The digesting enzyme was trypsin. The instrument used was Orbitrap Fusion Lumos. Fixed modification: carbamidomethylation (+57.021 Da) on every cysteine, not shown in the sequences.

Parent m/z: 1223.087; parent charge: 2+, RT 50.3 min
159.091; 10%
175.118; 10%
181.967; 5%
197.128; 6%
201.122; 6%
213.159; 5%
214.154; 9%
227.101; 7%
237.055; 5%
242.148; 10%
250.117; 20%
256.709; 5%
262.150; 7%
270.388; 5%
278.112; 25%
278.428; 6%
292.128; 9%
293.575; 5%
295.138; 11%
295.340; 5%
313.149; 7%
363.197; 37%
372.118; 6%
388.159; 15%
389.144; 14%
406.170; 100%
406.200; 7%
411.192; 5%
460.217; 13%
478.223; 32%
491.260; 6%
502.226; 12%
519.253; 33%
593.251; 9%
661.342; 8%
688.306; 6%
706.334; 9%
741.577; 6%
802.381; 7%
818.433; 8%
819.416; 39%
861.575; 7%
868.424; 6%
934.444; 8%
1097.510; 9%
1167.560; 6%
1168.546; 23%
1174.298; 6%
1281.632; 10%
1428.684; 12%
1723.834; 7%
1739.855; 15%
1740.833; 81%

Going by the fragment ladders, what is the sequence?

Precursor m/z = 1223.087, charge = 2+, neutral mass = 2444.159 Da.

Here is the y series, read from the C-terminus and starting from water plus a proton (19.018):
y1 175.118: +156.100 = R
y2 262.150: +87.032 = S
y3 363.197: +101.047 = T
y4 478.223: +115.026 = D
y5 593.251: +115.028 = tentatively D
y6 706.334: +113.083 = L/I
y7 819.416: +113.082 = L/I
y8 934.444: +115.028 = D
y9 1097.510: +163.066 = Y
y10 1168.546: +71.036 = A
y11 1281.632: +113.086 = L/I
y12 1428.684: +147.052 = F
y ion 1740.833: +312.149 = an unread stretch
From the final y ion to the whole peptide (MH+): 704.33 = an unread stretch

b ions, from the N-terminus, starting at a proton (1.007):
b2 278.112: +277.105 = possibly N + Y (order not shown)
b3 406.170: +128.058 = Q
b4 519.253: +113.083 = L/I
b6 802.381: +283.128 = possibly P + W (order not shown)
b ion 1739.855: +937.474 = an unread stretch

Between the cleavages of b 519.253 and y 1740.833, by the precursor mass: 186.09 = W
Between the cleavages of b 802.381 and y 1740.833, by the precursor mass: 97.04 = P
Between the cleavages of b 802.381 and y 1428.684, by the precursor mass: 215.11 = possibly K + S, or N + T, or Q + S (order not shown)

Putting the steps together: [gap 277.105]QLWP[gap 215.11]FLAYDLL[gap 115.028]DTSR. This is not a full sequence. L = Leu or Ile.

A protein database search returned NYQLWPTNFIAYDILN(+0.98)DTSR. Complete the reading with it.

277.105: NY, 277.106 by calculation
215.11: TN, 215.091 by calculation
115.028: N(+0.98), 115.027 by calculation
Its calculated mass is 2444.165 Da, and the precursor gives 2444.159.

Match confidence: secure
Marked peaks: y1+ at 175.118; y2+ at 262.150; y3+ at 363.197; y4+ at 478.223; y5+ at 593.251; y6+ at 706.334; y7+ at 819.416; y8+ at 934.444; y9+ at 1097.510; y10+ at 1168.546; y11+ at 1281.632; y12+ at 1428.684; y15+ at 1740.833; b2+ at 278.112; b3+ at 406.170; b4+ at 519.253; b6+ at 802.381; b14+ at 1739.855; y4-H2O+ at 460.217; b3-H2O+ at 388.159; b3-NH3+ at 389.144; b4-NH3+ at 502.226; b5-NH3+ at 688.306; a2+ at 250.117; a4+ at 491.260; internal QL-CO at 214.154; internal QL at 242.148; internal YQ at 292.128; internal PTN-H2O at 295.138; internal PTN at 313.149; Imm-W at 159.091